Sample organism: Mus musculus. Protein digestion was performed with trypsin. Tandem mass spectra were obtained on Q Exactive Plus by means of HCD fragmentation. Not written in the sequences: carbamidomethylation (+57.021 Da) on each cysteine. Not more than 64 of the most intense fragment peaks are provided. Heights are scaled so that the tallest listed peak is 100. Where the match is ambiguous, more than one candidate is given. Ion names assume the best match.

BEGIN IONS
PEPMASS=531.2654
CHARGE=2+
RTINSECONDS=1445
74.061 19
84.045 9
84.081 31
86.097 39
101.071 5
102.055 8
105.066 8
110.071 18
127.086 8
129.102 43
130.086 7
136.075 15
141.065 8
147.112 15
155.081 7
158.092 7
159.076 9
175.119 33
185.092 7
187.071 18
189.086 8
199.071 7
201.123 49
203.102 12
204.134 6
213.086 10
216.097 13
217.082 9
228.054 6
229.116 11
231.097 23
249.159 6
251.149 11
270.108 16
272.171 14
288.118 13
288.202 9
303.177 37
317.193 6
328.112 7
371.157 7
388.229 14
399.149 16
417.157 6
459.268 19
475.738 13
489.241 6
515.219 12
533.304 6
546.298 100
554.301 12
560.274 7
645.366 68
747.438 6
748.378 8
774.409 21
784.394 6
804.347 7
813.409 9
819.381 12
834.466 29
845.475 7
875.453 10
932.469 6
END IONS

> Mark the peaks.
| m/z | ion |
|---|---|
| 175.12 | y1 |
| 317.19 | y3 |
| 388.23 | y4 |
| 459.27 | y5 |
| 546.30 | y6 |
| 645.37 | y7 |
| 774.41 | y8 |
| 875.45 | y9 |
| 187.07 | b2 |
| 288.12 | b3 |
| 417.16 | b4 |
| 158.09 | y1-NH3 |
| 270.11 | b3-H2O |
| 399.15 | b4-H2O |
| 159.08 | a2 |
| 74.06 | imm. T |
| 84.05 | imm. E-H2O |
| 102.06 | imm. E |

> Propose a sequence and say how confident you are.
ADTEVSAAAAR
Reliability: 0.99

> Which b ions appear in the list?
b2, b3 and b4.

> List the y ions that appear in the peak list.
y1, y3, y4, y5, y6, y7, y8 and y9.

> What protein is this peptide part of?
Melanoma-associated antigen D1 (Maged1, Q9QYH6), residues 68 to 78.

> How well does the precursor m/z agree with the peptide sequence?
The mass error is +1.3 ppm, as the calculated m/z is 531.2647.